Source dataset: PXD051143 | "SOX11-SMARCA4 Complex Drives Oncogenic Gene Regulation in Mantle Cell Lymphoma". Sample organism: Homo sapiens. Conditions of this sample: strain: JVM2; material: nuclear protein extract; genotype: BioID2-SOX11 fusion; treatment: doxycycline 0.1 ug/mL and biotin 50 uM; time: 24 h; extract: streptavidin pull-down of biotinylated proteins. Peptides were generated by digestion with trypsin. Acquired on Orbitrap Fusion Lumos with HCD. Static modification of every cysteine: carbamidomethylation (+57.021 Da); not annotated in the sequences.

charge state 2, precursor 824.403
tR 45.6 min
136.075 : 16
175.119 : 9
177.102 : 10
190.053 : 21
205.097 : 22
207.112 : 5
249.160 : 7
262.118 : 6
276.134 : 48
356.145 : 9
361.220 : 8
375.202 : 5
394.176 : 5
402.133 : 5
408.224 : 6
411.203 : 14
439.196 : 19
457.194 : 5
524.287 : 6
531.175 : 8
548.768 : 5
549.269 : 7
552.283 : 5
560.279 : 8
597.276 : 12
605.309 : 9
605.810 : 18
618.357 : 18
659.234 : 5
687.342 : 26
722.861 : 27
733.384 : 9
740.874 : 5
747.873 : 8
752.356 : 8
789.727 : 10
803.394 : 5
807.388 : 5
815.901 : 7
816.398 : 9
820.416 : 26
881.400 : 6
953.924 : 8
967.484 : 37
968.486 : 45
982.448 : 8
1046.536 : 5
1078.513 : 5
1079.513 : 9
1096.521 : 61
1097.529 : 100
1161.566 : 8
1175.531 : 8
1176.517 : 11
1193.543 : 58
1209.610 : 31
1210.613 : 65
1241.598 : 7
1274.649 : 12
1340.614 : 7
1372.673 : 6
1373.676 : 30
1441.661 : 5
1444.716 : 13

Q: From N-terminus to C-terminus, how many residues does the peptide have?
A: Length: 14 residues.

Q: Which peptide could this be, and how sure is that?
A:
1. GFAYIEFSDKESVR: very strong

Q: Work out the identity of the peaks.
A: 136.075 immonium Y, 175.119 y1, 177.102 a2, 205.097 b2, 276.134 b3, 361.220 y3, 411.203 a4, 439.196 b4, 524.287 a5, 548.768 y9^2, 549.269 y9^2 M+1, 552.283 b5, 605.309 y10^2, 618.357 y5, 733.384 y6, 803.394 y7-NH3, 820.416 y7, 967.484 y8, 1078.513 y9-H2O, 1096.521 y9, 1209.610 y10, 1372.673 y11

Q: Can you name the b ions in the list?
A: b2, b3, b4 and b5.

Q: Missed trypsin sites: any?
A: Missed cleavages: 1; C-terminal to K10.

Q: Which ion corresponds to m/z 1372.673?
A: You are looking at y11 at m/z 1372.673, which corresponds to the last 11 residues (YIEFSDKESVR), charge 1+.